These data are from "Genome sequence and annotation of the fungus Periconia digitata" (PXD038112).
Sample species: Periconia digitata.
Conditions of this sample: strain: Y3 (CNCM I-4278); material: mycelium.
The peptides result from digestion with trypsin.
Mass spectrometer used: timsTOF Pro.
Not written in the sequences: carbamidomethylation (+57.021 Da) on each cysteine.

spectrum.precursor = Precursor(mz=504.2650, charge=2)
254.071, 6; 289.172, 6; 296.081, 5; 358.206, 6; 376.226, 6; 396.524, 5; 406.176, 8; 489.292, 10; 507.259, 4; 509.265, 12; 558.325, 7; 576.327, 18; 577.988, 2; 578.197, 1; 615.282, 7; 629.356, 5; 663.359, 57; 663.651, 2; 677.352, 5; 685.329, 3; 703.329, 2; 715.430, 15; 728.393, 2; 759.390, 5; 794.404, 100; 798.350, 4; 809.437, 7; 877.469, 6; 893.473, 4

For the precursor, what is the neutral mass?
1006.515 Da, calculated as (m/z − 1.00728) × 2.

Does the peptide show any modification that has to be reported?
No modification to report.

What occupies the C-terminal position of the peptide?
Lysine, written K.

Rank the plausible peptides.
  GGVMSSLASAK (prob. 99%)

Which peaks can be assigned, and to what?
376.226 (y4), 576.327 (y6), 663.359 (y7), 794.404 (y8), 893.473 (y9), 358.206 (y4-18), 558.325 (y6-18), 685.329 (b8-18)

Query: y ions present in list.
y4, y6, y7, y8 and y9.

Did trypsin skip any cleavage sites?
Zero.

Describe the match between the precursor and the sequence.
That is an error of +3.7 ppm, since the calculated m/z is 504.2631.